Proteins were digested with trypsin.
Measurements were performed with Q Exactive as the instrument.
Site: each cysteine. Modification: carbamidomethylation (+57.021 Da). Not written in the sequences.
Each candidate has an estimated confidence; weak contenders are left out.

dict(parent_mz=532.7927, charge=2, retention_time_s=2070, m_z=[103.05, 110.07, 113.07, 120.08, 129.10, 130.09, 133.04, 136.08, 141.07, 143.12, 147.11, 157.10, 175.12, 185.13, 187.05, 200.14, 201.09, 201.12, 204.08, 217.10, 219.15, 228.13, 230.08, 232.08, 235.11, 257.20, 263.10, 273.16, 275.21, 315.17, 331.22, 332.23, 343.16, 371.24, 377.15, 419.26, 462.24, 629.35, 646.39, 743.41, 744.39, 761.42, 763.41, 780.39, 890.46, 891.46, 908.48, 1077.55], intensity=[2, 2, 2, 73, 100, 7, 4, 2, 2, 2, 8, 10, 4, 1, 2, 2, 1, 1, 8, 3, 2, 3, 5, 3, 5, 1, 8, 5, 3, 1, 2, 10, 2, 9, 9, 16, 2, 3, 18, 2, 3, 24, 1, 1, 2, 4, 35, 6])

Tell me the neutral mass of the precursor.
1063.571 Da, calculated as (m/z − 1.00728) × 2.

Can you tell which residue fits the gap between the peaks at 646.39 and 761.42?
The residue mass of aspartate (D) is 115.03, which matches the gap of 115.03.

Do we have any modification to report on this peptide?
No.

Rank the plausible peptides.
GVFDNLSGKK, probability 99%

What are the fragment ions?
[(129.10, "a_2"), (120.08, "F immonium"), (908.48, "y_8"), (761.42, "y_7"), (646.39, "y_6"), (419.26, "y_4"), (157.10, "b_2"), (332.23, "y_3"), (377.15, "int. FDN"), (263.10, "int. FD"), (147.11, "y_1"), (130.09, "y_1-17"), (235.11, "int. FD-28"), (273.16, "int. SGK"), (230.08, "int. DN"), (891.46, "y_8-17"), (275.21, "y_2"), (228.13, "int. NL"), (744.39, "y_7-17"), (343.16, "int. DNL"), (743.41, "y_7-18"), (200.14, "int. NL-28"), (315.17, "int. NLS"), (257.20, "y_2-18"), (201.12, "int. LS")]

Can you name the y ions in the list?
y1, y2, y3, y4, y6, y7 and y8.

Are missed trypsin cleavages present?
Missed cleavage count: 1; located after K9.

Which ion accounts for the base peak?
What appears at m/z 129.10 is a_2, namely the first 2 residues (GV), charge 1+, minus CO.